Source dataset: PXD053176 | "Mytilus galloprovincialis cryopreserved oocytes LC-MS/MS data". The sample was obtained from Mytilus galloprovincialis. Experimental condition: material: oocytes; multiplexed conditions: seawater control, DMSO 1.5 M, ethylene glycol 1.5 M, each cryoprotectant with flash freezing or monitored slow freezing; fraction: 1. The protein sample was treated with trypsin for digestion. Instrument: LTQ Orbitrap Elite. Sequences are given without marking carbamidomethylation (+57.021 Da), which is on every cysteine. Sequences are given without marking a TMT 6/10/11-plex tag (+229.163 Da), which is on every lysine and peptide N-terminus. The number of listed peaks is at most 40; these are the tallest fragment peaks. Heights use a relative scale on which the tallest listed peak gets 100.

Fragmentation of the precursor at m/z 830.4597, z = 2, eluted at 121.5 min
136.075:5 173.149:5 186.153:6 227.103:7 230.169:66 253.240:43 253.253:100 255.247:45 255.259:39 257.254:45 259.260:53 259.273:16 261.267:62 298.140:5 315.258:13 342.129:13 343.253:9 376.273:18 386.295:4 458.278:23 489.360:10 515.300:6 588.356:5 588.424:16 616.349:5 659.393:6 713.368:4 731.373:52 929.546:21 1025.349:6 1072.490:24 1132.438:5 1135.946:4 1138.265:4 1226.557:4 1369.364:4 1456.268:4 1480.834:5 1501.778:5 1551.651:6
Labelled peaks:
cleaved tag: 230.169
a1: 315.258
DPE internal: 342.129
b1: 343.253
y1: 376.273
b2: 458.278
y2: 489.360
b3: 515.300
a4: 588.356
y3: 588.424
b4: 616.349
b5-H2O: 713.368
b5: 731.373
y6: 929.546
b8: 1072.490
Peptide call: LN[+0.9840]GTDPEDVIK
Certainty: 0.99
Chemical formula: C67[13C]8H124N14[15N]2O25; Precursor error: -5.1 ppm; Intensity explained: 37%; Cleavages seen: 8 of 10; Source protein: Myosin regulatory light chain 12 (MGAL_10B075508, A0A8B6H870); Taxon: Mytilus galloprovincialis; Stretches of unproven order: P6-D8